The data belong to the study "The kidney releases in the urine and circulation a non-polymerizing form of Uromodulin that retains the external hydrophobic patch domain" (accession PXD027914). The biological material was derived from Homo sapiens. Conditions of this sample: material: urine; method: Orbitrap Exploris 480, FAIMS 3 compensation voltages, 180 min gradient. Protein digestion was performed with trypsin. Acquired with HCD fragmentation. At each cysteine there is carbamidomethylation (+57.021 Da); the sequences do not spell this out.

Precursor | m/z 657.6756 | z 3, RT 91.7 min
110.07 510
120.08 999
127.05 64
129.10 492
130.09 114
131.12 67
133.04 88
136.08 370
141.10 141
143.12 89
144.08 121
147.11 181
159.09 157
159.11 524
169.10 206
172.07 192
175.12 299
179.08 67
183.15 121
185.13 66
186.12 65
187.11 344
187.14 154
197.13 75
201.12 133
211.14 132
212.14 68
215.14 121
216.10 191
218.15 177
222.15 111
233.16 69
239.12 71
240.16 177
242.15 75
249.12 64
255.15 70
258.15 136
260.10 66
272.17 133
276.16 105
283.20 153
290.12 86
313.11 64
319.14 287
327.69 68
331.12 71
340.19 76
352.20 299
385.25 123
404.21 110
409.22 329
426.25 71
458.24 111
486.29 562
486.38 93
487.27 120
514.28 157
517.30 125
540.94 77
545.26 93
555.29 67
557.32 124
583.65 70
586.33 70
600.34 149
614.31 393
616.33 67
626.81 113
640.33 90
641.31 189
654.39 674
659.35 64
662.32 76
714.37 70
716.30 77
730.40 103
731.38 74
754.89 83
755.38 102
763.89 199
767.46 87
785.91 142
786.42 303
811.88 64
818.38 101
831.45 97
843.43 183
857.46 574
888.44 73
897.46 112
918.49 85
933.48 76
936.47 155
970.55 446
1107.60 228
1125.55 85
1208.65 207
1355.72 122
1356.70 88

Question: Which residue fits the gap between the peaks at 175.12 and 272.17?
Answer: It works out to 97.05, which fits proline (P) (residue mass 97.05).

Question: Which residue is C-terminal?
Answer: Arginine (R).

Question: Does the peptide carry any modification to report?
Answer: No modifications to list.

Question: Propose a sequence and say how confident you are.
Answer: VSVDSQFTHLAWINTPR (confidence 99%)

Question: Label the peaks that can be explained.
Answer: 175.12 is y1 +R | 272.17 is y2 +P | 487.27 is y4 +NT | 600.34 is y5 +I | 786.42 is y6 +W | 857.46 is y7 +A | 970.55 is y8 +L | 1107.60 is y9 +H | 1208.65 is y10 +T | 1355.72 is y11 +F | 785.91 is y13^2+ +SQ | 843.43 is y14^2+ +D | 936.47 is y16^2+ +SV | 187.11 is b2 +VS | 255.15 is y2-NH3 | 169.10 is b2-H2O | 159.11 is a2 | 313.11 is int(DSQ-H2O) | 331.12 is int(DSQ) | 352.20 is int(THL) | 110.07 is imm H | 120.08 is imm F | 159.09 is imm W